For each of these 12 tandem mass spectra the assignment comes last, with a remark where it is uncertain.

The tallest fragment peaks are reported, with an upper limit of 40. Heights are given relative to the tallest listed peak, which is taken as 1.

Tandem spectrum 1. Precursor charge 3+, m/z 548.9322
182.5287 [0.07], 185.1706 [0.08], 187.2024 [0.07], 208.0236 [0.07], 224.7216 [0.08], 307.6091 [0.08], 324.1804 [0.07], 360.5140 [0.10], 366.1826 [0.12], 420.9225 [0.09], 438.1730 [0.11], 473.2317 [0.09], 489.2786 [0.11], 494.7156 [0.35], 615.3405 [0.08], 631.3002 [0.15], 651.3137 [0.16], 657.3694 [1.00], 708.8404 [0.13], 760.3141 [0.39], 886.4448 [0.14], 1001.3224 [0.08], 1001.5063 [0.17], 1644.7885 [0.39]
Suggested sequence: IDHAGHQNDPASQVR (probable)
Modifications: none
Formula: C67H105N25O24
Monoisotopic mass: 1643.7764 Da
Error: -1.0 ppm
Explained intensity: 57%
Bonds covered: 6 of 14
Residues whose order the peaks leave open: I1-D2, A4-H6, N8-D9, P10-A11, S12-R15
Fragment matches: 657.3694 (y6); 1644.7885 (p); 494.7156 (b9(2+)); 631.3002 (b6); 886.4448 (y8); 708.8404 (y13(2+)); 366.1826 (b3); 489.2786 (y4)

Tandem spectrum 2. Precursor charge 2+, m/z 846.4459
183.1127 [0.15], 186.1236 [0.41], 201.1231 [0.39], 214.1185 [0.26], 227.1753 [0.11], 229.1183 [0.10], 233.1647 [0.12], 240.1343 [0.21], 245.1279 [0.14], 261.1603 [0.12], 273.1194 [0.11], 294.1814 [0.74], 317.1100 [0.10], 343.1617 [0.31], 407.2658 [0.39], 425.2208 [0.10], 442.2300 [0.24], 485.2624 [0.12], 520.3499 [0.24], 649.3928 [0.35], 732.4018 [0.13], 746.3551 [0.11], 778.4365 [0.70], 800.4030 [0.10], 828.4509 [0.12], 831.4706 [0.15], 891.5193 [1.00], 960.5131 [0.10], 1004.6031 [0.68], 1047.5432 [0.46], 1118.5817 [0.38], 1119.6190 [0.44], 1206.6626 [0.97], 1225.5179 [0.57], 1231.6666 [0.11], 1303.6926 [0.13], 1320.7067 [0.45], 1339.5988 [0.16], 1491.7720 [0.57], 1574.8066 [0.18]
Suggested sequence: VTGNNSDLLEEILFK (confident)
Modifications: none
Formula: C75H122N18O26
Monoisotopic mass: 1690.8778 Da
Error: -0.3 ppm
Explained intensity: 64%
Bonds covered: 10 of 14
Residues whose order the peaks leave open: V1-T2, G3-N4, S6-D7, F14-K15
Fragment matches: 891.5193 (y7); 1206.6626 (y10); 294.1814 (y2); 778.4365 (y6); 1004.6031 (y8); 1491.7720 (y13); 1320.7067 (y11); 201.1231 (b2); 407.2658 (y3); 649.3928 (y5); 520.3499 (y4); 240.1343 (b3-H2O); 1574.8066 (y14-H2O); 183.1127 (b2-H2O); 261.1603 (LF internal); 485.2624 (LLEE internal); 233.1647 (LF-CO internal); 273.1194 (TGN internal); 227.1753 (LL internal); 229.1183 (DL internal); 317.1100 (NSD internal)

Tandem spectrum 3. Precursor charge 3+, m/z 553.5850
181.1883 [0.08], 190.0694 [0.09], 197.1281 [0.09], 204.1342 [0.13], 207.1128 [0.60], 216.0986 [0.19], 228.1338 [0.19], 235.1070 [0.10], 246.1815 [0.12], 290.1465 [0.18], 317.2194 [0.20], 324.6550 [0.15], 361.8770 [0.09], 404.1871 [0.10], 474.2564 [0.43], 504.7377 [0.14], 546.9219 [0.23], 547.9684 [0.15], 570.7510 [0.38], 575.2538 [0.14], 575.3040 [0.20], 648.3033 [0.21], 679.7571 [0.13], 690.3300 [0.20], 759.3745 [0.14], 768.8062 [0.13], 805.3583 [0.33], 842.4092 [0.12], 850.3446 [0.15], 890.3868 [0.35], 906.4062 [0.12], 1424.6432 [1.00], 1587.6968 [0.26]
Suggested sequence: NLSYTSSSEEEDGIK (probable)
Modifications: none
Formula: C68H107N17O31
Monoisotopic mass: 1657.7319 Da
Error: +0.8 ppm
Explained intensity: 13%
Bonds covered: 4 of 14
Residues whose order the peaks leave open: N1-L2, S3-S7, S8-E9, E10-D12, G13-K15
Fragment matches: 648.3033 (b6-H2O); 690.3300 (y6); 317.2194 (y3); 228.1338 (b2); 906.4062 (y8)

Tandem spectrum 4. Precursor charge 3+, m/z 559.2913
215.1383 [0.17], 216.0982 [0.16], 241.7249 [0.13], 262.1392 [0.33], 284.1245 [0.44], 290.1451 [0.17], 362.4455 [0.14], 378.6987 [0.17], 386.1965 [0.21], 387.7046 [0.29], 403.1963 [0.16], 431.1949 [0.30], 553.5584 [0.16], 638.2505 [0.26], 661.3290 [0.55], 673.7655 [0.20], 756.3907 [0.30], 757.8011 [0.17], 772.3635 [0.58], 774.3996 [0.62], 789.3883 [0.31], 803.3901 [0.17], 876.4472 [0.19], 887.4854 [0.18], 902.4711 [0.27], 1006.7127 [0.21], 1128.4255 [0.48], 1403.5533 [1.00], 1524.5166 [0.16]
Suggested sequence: KSESQITIQGNTNQK (possible)
Fragment matches: 774.3996 (b7); 772.3635 (y7-NH3); 661.3290 (y6); 789.3883 (y7); 756.3907 (b7-H2O); 387.7046 (b7(2+)); 902.4711 (y8); 386.1965 (y7-H2O(2+)); 887.4854 (b8); 215.1383 (IT internal); 378.6987 (b7-H2O(2+)); 216.0982 (SQ internal)

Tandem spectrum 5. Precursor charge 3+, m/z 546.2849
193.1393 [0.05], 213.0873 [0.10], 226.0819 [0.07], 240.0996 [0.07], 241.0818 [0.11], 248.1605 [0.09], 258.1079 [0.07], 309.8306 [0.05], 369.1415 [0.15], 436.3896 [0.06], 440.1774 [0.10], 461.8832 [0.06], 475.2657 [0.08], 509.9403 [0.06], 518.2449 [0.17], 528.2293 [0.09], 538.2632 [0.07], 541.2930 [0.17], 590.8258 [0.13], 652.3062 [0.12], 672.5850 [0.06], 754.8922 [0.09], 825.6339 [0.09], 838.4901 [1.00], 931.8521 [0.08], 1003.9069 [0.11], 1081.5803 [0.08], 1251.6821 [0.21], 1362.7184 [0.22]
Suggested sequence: QEQAVNEPNNRPLK (probable)
Modifications: none
Formula: C68H113N23O24
Monoisotopic mass: 1635.8329 Da
Error: -0.0 ppm
Explained intensity: 70%
Bonds covered: 6 of 13
Residues whose order the peaks leave open: N6-E7, P8-K14
Fragment matches: 838.4901 (y7); 1362.7184 (y12-NH3); 1251.6821 (y11); 541.2930 (y9(2+)); 369.1415 (b3-NH3); 590.8258 (y10(2+)); 652.3062 (b6-H2O); 241.0818 (b2-NH3); 440.1774 (b4-NH3); 754.8922 (y13(2+)); 1081.5803 (y9); 475.2657 (y8-H2O(2+)); 258.1079 (b2); 240.0996 (b2-H2O); 538.2632 (b5-H2O)

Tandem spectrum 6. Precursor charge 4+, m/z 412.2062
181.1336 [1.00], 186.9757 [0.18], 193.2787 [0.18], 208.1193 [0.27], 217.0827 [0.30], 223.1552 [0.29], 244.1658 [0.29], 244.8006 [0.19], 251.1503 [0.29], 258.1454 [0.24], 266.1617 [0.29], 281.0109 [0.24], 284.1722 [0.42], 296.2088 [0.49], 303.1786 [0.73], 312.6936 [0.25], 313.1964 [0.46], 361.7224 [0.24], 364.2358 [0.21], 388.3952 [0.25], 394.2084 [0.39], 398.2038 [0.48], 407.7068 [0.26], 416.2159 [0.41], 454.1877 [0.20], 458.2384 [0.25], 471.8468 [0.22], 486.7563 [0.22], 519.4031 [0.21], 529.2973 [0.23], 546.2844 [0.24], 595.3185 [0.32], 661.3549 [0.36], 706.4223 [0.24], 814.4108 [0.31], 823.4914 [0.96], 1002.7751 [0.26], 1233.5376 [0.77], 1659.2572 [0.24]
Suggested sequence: KEASLTDSSNESLHK (probable)
Modifications: none
Formula: C67H112N20O28
Monoisotopic mass: 1644.7955 Da
Error: +0.1 ppm
Explained intensity: 22%
Bonds covered: 5 of 14
Residues whose order the peaks leave open: K1-E2, A3-S4, T6-S8, S9-L13, H14-K15
Fragment matches: 398.2038 (b4-H2O); 284.1722 (y2); 416.2159 (b4); 595.3185 (y5-H2O); 814.4108 (y7); 266.1617 (y2-H2O); 407.7068 (y7(2+)); 258.1454 (b2); 529.2973 (b5)

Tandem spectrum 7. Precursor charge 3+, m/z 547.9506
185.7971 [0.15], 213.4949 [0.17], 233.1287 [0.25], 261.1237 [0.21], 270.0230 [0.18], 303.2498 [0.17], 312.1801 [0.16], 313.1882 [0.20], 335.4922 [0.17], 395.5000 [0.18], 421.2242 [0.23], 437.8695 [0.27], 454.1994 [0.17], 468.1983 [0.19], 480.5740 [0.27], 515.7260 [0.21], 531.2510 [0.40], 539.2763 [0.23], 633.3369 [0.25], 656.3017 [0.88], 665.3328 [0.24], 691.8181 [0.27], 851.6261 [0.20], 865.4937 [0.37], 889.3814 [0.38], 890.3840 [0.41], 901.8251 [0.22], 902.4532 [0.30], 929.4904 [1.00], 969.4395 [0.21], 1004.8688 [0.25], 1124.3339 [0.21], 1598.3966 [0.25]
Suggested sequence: LAQANNTPTSRPPM(+15.99)K (possible)
Fragment matches: 929.4904 (y8); 865.4937 (y8-CH4SO); 633.3369 (y12-CH4SO(2+)); 665.3328 (y12(2+)); 313.1882 (b3)

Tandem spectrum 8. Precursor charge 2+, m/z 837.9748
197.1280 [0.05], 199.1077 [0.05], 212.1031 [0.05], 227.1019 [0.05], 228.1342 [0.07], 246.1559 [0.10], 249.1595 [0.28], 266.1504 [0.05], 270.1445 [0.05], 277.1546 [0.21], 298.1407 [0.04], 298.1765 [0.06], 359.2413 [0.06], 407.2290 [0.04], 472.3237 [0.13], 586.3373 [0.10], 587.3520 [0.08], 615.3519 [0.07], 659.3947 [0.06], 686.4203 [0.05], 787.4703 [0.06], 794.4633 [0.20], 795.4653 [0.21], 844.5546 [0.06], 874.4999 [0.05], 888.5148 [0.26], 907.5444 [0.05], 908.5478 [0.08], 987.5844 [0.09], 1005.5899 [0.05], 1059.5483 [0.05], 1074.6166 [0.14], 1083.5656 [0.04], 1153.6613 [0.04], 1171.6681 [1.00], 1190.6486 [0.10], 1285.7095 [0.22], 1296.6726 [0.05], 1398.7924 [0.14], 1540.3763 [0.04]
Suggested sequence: YILNPSVTTVDALLR (confident)
Modifications: none
Formula: C76H127N19O23
Monoisotopic mass: 1673.9352 Da
Error: -0.1 ppm
Explained intensity: 63%
Bonds covered: 10 of 14
Residues whose order the peaks leave open: Y1-I2, A12-R15
Fragment matches: 1171.6681 (y11); 249.1595 (a2); 888.5148 (y8); 1285.7095 (y12); 277.1546 (b2); 1074.6166 (y10); 1398.7924 (y13); 472.3237 (y4); 586.3373 (y11(2+)); 987.5844 (y9); 587.3520 (y5); 228.1342 (LN internal); 787.4703 (y7); 686.4203 (y6); 212.1031 (NP internal); 1153.6613 (y11-H2O)

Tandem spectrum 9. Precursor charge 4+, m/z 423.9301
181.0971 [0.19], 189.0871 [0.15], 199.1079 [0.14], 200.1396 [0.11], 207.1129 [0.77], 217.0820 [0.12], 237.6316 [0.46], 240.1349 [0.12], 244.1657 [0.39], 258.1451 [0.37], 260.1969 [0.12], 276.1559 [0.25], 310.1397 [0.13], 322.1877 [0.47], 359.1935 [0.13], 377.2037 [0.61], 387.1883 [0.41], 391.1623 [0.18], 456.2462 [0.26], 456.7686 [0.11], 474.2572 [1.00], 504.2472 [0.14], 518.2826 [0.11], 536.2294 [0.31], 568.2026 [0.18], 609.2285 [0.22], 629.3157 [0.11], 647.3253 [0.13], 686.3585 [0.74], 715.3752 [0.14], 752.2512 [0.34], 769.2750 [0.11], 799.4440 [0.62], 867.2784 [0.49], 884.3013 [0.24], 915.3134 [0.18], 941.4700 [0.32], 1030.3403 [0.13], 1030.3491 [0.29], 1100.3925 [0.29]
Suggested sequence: IGSSASDYESDNEYR (possible)
Fragment matches: 258.1451 (b3); 240.1349 (b3-H2O)

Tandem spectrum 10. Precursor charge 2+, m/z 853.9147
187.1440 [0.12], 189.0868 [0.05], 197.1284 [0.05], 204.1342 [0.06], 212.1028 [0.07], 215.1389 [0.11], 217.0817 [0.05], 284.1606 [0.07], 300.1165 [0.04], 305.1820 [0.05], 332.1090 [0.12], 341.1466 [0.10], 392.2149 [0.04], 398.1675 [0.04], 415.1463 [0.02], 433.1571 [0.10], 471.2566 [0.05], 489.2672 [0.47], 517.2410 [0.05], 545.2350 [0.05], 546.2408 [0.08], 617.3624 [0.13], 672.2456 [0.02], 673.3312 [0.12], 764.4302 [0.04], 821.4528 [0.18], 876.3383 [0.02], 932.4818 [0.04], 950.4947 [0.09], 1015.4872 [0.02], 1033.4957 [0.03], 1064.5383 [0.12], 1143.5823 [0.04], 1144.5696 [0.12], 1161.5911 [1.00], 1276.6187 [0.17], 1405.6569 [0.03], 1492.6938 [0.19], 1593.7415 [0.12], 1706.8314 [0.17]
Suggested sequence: ITSEDPNEGFKPSTGK (confident)
Modifications: none
Formula: C73H115N19O28
Monoisotopic mass: 1705.8159 Da
Error: -0.6 ppm
Explained intensity: 95%
Bonds covered: 14 of 15
Residues whose order the peaks leave open: G15-K16
Fragment matches: 1161.5911 (y11); 489.2672 (y5); 1492.6938 (y14); 821.4528 (y8); 1706.8314 (p); 1276.6187 (y12); 617.3624 (y6); 332.1090 (SED internal); 673.3312 (PNEGFK internal); 1064.5383 (y10); 187.1440 (a2); 1144.5696 (y11-NH3); 1593.7415 (y15); 215.1389 (b2); 341.1466 (PNE internal); 433.1571 (TSED internal); 950.4947 (y9); 546.2408 (b5); 284.1606 (b3-H2O); 212.1028 (PN internal); 204.1342 (y2); 471.2566 (y5-H2O); 305.1820 (y3); 197.1284 (b2-H2O); 545.2350 (PNEGF internal); 189.0868 (TS internal); 217.0817 (SE internal); 764.4302 (y7); 392.2149 (y4); 398.1675 (PNEG internal); 1143.5823 (y11-H2O); 932.4818 (y9-H2O); 1405.6569 (y13)

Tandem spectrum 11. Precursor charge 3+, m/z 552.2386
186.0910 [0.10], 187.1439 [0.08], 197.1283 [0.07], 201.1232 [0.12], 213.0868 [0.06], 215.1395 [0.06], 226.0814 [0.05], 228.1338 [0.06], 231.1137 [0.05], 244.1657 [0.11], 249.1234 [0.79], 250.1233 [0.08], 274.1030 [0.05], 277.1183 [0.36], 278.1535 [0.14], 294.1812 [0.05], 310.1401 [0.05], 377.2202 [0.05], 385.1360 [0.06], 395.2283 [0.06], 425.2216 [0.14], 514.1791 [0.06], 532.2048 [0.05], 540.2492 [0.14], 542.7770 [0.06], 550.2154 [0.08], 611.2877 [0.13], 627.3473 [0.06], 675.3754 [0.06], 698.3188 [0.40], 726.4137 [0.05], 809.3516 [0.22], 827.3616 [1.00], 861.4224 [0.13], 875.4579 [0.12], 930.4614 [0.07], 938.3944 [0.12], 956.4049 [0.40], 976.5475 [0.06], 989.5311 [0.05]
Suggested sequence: SDGDTAETTEDSGTLR (possible)
Fragment matches: 698.3188 (y13(2+))

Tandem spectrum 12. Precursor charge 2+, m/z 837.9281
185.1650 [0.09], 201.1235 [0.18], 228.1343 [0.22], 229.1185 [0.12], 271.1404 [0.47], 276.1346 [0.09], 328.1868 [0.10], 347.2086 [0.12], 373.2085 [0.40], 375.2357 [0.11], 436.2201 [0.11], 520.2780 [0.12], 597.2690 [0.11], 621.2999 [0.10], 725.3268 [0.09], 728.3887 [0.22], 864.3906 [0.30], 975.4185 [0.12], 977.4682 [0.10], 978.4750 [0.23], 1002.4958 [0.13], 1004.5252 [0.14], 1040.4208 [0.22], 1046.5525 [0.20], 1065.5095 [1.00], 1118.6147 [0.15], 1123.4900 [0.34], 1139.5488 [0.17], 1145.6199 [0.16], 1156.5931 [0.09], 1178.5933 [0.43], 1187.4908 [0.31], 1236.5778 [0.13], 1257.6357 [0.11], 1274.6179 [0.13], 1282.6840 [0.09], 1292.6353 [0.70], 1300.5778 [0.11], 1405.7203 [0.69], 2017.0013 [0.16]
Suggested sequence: NGVLNLSLNEMDLSR (probable)
Modifications: none
Formula: C69H119N21O25S
Monoisotopic mass: 1673.8407 Da
Error: +0.6 ppm
Explained intensity: 14%
Bonds covered: 5 of 14
Residues whose order the peaks leave open: N1-V3, L4-S7, N9-E10, M11-D12, L13-R15
Fragment matches: 271.1404 (b3); 864.3906 (y7); 1274.6179 (y11-NH3); 375.2357 (y3); 977.4682 (y8); 621.2999 (y5)

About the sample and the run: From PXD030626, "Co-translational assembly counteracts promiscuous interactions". Species sampled: Saccharomyces cerevisiae. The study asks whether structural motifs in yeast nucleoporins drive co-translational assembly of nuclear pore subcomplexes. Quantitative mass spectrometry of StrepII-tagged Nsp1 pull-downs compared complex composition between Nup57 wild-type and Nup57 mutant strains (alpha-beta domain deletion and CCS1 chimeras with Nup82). Sample conditions: material: affinity pull-down eluate. The proteins were cleaved with trypsin. Measurements were performed with Orbitrap Fusion Lumos as the instrument. Charge deconvolution was applied to those fragments whose charge was readable.